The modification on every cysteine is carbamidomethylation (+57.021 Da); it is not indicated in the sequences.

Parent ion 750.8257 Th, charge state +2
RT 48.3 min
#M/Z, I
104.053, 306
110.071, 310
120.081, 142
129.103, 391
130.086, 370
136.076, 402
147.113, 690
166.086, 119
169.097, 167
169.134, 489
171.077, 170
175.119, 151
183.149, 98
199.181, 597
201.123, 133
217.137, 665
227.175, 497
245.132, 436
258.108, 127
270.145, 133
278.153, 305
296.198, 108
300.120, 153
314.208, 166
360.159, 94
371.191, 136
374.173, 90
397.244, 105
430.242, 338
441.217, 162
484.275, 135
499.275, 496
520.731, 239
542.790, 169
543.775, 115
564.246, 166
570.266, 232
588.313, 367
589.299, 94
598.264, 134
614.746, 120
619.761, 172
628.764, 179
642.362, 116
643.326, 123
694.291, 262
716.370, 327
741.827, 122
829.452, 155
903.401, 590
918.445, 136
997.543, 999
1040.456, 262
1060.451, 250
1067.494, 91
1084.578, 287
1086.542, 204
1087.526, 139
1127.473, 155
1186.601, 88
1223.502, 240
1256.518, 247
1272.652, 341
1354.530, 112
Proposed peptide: LMESHGFEEYMK
ID confidence: secure
Mods: none; Formula: C66H97N15O21S2; Calculated monoisotopic mass: 1499.6425 Da; Mass error: -3.8 ppm; Intensity explained: 48%; Organism: Mus musculus; Neutral mass: 1499.637 Da
Fragment ions:
mz,ion
147.113,y1
278.153,y2
441.217,y3
570.266,y4
903.401,y7
1040.456,y8
520.731,y8^2+
1127.473,y9
564.246,y9^2+
1256.518,y10
628.764,y10^2+
694.291,y11^2+
245.132,b2
374.173,b3
598.264,b5
1060.451,b9
1223.502,b10
1354.530,b11
129.103,y1-18
130.086,y1-17
619.761,y10-18^2+
217.137,a2
741.827,parent-18^2+
104.053,M immonium
110.071,H immonium
120.081,F immonium
136.076,Y immonium
Probable co-eluting peptide: LLSTSPALQGTPASR [z=2] - y1 175.119, b2 227.175, b3 314.208, y4 430.242, y6 588.313, y7 716.370, y8 829.452, y10 997.543, y11 1084.578, y13 1272.652

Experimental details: Organism: Mus musculus. Experimental condition: material: brain tryptic digest; dose: 100 ng peptide injected. For digestion, trypsin was used. Instrument: Q Exactive, HCD.